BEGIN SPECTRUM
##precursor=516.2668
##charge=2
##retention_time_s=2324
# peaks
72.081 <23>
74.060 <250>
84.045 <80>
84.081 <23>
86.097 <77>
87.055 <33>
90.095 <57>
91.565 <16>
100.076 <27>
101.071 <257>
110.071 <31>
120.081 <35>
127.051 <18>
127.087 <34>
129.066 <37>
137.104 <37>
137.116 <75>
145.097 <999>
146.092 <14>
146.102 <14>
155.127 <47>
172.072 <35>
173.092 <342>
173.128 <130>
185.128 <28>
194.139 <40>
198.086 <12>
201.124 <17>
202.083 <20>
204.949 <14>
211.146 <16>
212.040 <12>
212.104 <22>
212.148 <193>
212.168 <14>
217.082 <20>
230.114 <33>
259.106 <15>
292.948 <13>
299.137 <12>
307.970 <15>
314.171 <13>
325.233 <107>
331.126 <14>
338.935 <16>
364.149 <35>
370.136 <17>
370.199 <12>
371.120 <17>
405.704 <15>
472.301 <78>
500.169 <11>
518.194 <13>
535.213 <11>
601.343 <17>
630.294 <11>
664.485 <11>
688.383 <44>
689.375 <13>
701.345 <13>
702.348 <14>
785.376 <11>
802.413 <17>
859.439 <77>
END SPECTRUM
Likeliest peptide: TAGNSEFLGK[Label:13C(6)15N(2)] (very strong, 99%)
Modified residues: a heavy SILAC label on K10; Molecular formula: C38[13C]6H70N10[15N]2O16; Explained intensity: 80%; Protein: Eukaryotic translation initiation factor 4 gamma 2 (EIF4G2, P78344); Protein positions: 32-41; Observed mass: 1030.519 Da; Order not fixed by the main ion series: T1-A2
Fragment ions: 145.097 a2; 173.092 b2; 101.071 AG-CO internal; 74.060 a1; 212.148 y2; 325.233 y3; 84.045 imm. E-H2O; 472.301 y4; 859.439 y8; 86.097 imm. L/I; 137.116 y1-H2O; 155.127 y1; 688.383 y6; 194.139 y2-H2O; 129.066 AG internal; 120.081 imm. F; 172.072 GN internal; 364.149 SEF internal; 230.114 b3; 87.055 imm. N; 212.104 b3-H2O; 217.082 SE internal; 202.083 NS internal; 601.343 y5; 802.413 y7; 259.106 GNS internal; 331.126 NSE internal; 146.102 a2 iso1

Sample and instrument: organism=Homo sapiens. SILAC labelling (light naive, heavy SBP-eIF4A1); streptavidin pulldown from lysates; pulldowns pooled; LC-MS/MS on Q Exactive. Sample conditions: strain: HEK293; material: cells; extract: streptavidin pulldown; silac mix: light naive cells vs heavy SBP-tagged eIF4A1-expressing cells. The enzyme used for digestion was trypsin. Spectrometer: Q Exactive.